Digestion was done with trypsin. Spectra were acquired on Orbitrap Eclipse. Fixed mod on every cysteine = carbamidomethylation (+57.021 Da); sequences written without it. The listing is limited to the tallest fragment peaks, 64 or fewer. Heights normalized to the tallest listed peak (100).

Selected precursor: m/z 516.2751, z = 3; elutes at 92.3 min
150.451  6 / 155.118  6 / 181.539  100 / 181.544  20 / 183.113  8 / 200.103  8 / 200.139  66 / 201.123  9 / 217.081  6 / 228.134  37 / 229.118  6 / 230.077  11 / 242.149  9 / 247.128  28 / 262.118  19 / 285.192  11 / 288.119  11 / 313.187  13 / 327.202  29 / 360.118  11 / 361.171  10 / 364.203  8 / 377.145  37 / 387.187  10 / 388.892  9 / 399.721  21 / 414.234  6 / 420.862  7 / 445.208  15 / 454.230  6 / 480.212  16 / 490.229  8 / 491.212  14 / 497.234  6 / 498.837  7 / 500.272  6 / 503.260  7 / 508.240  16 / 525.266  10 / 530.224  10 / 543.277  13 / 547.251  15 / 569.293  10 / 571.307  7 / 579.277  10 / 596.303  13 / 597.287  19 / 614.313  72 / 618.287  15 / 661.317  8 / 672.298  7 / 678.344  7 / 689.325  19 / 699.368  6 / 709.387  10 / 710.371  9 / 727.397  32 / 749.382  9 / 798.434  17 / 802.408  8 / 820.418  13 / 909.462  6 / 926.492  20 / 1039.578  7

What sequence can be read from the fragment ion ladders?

The neutral mass is 1545.803 Da for the 3+ precursor at m/z 516.2751.

The y ladder begins at 19.018 (water plus a proton) and is read from the C-terminus:
y2 247.128: +228.110 = possibly D + L/I, or E + V, or M + P
y3 361.171: +114.043 = N
y4 508.240: +147.069 = F
y6 678.344: +170.104 = possibly A + V, or G + L/I
y7 749.382: +71.038 = A
y8 820.418: +71.036 = A
How far from the last y ion to MH+? 726.39 = a gap (residues unknown)

b ladder as read from the N-terminus, with a proton (1.007) as the base:
b2 228.134: +227.127 = possibly A + R, or L/I + N, or Q + V
b3 327.202: +99.068 = V
b4 414.234: +87.032 = S
b5 543.277: +129.043 = E
b6 614.313: +71.036 = A
b7 727.397: +113.084 = L/I
b8 798.434: +71.037 = A
b? 926.492: +128.058 = possibly Q, or A + G
b? 1039.578: +113.086 = L/I

From b 926.492, y 678.344 and the neutral mass: 57.02 = G

Partial sequence: (227.127 Da)VSEALAAGLFN(228.110 Da). Mass does not tell L from I, so L stands for either.

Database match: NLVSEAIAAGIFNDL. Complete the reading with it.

Gap 227.127 -> NL (227.127)
Gap 228.110 -> DL (228.111)
Its calculated mass is 1545.804 Da, and the precursor gives 1545.803.

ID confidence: 99%
Annotated peaks: 247.128 -> y2 | 361.171 -> y3 | 508.240 -> y4 | 678.344 -> y6 | 749.382 -> y7 | 820.418 -> y8 | 228.134 -> b2 | 327.202 -> b3 | 414.234 -> b4 | 543.277 -> b5 | 614.313 -> b6 | 727.397 -> b7 | 798.434 -> b8 | 926.492 -> b10 | 1039.578 -> b11 | 229.118 -> y2-H2O | 490.229 -> y4-H2O | 491.212 -> y4-NH3 | 661.317 -> y6-NH3 | 802.408 -> y8-H2O | 525.266 -> b5-H2O | 596.303 -> b6-H2O | 597.287 -> b6-NH3 | 709.387 -> b7-H2O | 710.371 -> b7-NH3 | 909.462 -> b10-NH3 | 200.139 -> a2 | 200.103 -> int(AAG) | 217.081 -> int(SE) | 230.077 -> int(ND) | 242.149 -> int(AGI) | 262.118 -> int(FN) | 288.119 -> int(SEA) | 313.187 -> int(IAAG) | 377.145 -> int(FND) | 387.187 -> int(VSEA)